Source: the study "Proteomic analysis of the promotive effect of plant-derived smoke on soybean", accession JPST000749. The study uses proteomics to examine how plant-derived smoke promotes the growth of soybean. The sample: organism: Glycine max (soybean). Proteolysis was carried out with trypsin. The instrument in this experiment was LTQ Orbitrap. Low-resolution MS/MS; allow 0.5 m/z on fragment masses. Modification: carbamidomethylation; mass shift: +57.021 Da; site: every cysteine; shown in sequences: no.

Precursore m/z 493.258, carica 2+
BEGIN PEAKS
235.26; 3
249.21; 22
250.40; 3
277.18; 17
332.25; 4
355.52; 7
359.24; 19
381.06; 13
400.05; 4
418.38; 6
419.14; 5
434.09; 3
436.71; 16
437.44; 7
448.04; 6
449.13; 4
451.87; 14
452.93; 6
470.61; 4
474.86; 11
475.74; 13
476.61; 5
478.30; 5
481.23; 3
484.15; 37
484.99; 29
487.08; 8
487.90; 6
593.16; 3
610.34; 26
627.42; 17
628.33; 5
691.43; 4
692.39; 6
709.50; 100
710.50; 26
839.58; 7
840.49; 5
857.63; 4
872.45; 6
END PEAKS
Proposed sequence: LYVNHPDK
Confidence in the match: very high
Chemical formula: C45H68N12O13
Calculated monoisotopic mass: 984.5029 Da
Cleavages seen: 5 of 7
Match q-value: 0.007
Observed mass: 984.501 Da
Identified fragments: a2 249.21, b2 277.18, y3 359.24, y7(2+) 436.71, y4-H2O 478.30, precursor-H2O(2+) 484.15, y5 610.34, b5 627.42, b5+i 628.33, y6-H2O 691.43, y6-NH3 692.39, y6 709.50, y6+i 710.50, b7 839.58, y7 872.45